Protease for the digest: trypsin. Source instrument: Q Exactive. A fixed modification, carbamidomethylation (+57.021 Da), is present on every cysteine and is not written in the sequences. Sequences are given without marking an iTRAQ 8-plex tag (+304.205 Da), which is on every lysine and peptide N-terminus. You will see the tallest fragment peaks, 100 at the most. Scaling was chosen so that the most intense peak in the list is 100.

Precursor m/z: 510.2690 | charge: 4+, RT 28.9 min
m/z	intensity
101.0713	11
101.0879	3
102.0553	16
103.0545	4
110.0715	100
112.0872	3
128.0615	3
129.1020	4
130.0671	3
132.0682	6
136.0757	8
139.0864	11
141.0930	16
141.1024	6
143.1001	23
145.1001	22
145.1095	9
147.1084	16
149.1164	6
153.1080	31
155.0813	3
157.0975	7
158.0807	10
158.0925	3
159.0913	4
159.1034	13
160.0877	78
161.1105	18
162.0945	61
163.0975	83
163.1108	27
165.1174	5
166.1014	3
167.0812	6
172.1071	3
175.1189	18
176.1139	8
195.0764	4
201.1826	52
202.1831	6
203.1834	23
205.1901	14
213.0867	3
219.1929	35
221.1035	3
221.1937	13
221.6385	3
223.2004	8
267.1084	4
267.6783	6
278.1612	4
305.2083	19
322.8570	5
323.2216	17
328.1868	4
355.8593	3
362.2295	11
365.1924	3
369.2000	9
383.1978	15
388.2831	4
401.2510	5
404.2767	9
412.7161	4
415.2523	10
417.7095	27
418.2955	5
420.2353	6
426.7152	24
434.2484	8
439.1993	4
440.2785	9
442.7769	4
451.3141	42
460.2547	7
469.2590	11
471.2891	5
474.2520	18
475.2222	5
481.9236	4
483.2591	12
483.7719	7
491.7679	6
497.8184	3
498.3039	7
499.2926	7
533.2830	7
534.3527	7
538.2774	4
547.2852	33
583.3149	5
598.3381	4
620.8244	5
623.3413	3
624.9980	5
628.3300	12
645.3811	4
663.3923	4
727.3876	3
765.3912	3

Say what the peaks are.
101.07: imm Q, 102.06: imm E, 110.07: imm H, 305.21: intact tag, 362.23: b(1), 365.19: b(7)+++, 383.20: b(4)++, 417.71: b(5)-H2O++, 426.72: b(5)++, 451.31: y(1), 460.25: int IQFA, 471.29: a(2), 474.25: b(6)-H2O++, 483.26: b(6)++, 499.29: b(2), 534.35: y(2)-CH4SO, 538.28: b(7)-H2O++, 547.29: b(7)++, 620.82: b(8)++, 628.33: b(3), 663.39: y(3)-CH4SO, 727.39: y(3), 765.39: b(4)

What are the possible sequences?
GHEHSIQFAEM[Oxidation]K (prob. 0.99)

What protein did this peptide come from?
Tenascin (TNC, P24821), residues 2174 to 2185.

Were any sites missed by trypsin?
None were missed.

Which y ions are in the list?
y1 and y3.

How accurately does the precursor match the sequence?
We calculate m/z 510.2714, so the error is -4.6 ppm.